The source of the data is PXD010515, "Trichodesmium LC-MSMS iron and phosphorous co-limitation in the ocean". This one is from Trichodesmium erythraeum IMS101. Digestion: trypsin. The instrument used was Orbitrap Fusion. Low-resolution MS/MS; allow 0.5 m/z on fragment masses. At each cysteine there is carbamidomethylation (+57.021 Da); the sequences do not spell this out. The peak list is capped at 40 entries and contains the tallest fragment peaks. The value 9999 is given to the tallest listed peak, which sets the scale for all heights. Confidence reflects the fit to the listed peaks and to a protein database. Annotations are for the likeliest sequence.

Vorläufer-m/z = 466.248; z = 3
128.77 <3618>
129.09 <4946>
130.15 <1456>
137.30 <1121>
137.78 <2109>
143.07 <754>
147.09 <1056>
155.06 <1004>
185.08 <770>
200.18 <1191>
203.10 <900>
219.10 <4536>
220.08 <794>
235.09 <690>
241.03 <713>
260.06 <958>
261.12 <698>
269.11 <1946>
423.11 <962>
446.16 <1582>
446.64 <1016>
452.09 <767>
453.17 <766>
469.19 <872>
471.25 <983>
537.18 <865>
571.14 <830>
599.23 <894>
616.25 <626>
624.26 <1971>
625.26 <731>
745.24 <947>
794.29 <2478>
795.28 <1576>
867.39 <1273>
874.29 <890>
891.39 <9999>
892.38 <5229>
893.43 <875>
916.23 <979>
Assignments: y1 +K (147.09); y3 +FE (423.11); y4 +N (537.18); y4++ (269.11); y5 +S (624.26); y7 +GL (794.29); y8 +P (891.39); y8++ (446.16); y1-H2O (129.09); y11-H2O++ (616.25); a2 (219.10); y7 13C (795.28); y8 13C (892.38)
Leading candidate: FVMKPGLSNFEK
P(correct): 99%
Also possible: nothing close
Explained intensity: 57%
Cleavages seen: 6 of 11
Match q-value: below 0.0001
Precursor neutral mass: 1395.722 Da